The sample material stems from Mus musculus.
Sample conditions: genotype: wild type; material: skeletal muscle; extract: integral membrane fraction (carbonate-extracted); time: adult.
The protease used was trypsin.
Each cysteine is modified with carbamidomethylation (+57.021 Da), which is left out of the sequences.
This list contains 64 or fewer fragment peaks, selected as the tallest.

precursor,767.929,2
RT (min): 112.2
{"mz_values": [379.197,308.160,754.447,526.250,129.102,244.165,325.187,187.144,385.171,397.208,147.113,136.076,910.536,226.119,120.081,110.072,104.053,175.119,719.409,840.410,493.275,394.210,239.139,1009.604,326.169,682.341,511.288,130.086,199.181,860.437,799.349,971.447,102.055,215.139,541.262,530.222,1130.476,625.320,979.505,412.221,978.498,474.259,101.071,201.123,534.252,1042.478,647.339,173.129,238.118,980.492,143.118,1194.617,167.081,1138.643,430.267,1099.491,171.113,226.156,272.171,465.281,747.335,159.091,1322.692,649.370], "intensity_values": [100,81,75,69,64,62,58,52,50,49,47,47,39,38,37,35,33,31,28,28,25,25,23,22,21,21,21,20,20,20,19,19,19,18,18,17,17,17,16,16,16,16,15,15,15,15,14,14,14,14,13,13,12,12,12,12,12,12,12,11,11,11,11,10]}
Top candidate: (fo)-LPSAEVGVPQVSVPK, 90%
Elemental formula: C69H115N17O22
Share of listed intensity explained: 55%
Bond coverage: 10 of 14
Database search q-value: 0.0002
Protein match: Periaxin (Prx, O55103)
Protein's organism: Mus musculus
Observed mass: 1533.843 Da
Order not fixed by the main ion series: L1-P2, P9-V11, S12-V13
Ion assignments: 379.197 (b4-H2O); 308.160 (b3-H2O); 754.447 (y7); 526.250 (b5); 129.102 (y1-H2O); 244.165 (y2); 325.187 (VPQ internal); 385.171 (PSAE internal); 397.208 (b4); 147.113 (y1); 910.536 (y9); 239.139 (b2); 1009.604 (y10); 326.169 (b3); 682.341 (b7); 511.288 (PQVSV internal); 130.086 (y1-NH3); 102.055 (imm(E)); 541.262 (PSAEVG internal); 625.320 (b6); 412.221 (PQVS internal); 101.071 (imm(Q)); 1138.643 (y11); 430.267 (y4); 226.156 (y2-H2O)